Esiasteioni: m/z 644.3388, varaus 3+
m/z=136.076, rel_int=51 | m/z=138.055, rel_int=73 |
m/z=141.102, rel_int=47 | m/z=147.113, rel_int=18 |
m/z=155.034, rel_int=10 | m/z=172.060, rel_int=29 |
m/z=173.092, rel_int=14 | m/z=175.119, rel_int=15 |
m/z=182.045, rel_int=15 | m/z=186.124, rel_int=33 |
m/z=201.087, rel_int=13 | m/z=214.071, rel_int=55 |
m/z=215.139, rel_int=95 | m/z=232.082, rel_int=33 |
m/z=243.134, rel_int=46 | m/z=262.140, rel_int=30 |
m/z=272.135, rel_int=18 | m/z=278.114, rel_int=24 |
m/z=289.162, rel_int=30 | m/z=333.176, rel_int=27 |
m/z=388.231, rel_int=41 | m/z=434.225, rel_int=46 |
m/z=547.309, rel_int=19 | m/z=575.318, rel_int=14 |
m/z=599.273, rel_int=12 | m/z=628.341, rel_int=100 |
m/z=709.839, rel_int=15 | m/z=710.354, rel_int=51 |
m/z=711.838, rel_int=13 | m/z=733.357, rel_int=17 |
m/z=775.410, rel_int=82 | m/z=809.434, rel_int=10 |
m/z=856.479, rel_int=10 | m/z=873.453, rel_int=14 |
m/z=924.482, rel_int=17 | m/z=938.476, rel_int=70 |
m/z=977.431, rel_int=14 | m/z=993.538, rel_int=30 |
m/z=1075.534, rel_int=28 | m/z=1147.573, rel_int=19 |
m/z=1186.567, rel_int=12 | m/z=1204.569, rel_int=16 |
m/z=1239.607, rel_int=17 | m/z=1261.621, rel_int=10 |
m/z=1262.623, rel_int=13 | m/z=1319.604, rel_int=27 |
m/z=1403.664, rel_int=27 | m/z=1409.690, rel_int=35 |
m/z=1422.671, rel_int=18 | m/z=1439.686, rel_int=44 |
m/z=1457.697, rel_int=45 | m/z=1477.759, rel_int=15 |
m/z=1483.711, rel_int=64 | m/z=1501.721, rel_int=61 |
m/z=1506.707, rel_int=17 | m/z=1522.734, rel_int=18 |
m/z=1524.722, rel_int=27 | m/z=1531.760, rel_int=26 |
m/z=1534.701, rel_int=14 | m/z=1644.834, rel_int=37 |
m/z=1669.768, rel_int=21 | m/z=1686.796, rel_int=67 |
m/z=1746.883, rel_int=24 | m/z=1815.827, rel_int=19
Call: (+57.02)-KTIIVDEHYFPEINR
Probability correct: 50%
Alternatives: K(+57.02)TIIVDEHYFPEINR (prob. 35%)
The doubt is over which residue is modified.
Protein: Gliding motility-associated C-terminal domain-containing protein (SAMN05444388_101192, A0A1M5G014); Residues: 241-255; Species: Flavobacterium johnsoniae
Labelled peaks, assuming the first: y1 175.12; y2 289.16; y5 628.34; y6 775.41; y7 938.48; y8 1075.53; y9 1204.57; y10 1319.60; y11^2 709.84; y12 1531.76; y13 1644.83; y14^2 873.45; b1 186.12; b7 856.48; b8 993.54; y2-17 272.14; y9-18 1186.57; imm Y 136.08

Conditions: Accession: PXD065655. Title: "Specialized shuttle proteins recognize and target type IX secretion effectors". The sample originates from Flavobacterium johnsoniae. Experimental condition: strain: CJ1827 (streptomycin-resistant derivative of ATCC 17061); material: cell lysate; medium: Casitone Yeast Extract (CYE); extract: anti-GFP co-immunoprecipitation after DSSO cross-linking. Proteins were proteolysed with trypsin. What were the spectra measured on? Q Exactive Plus. Fragment peaks have been charge-reduced to 1+ wherever their charge could be determined.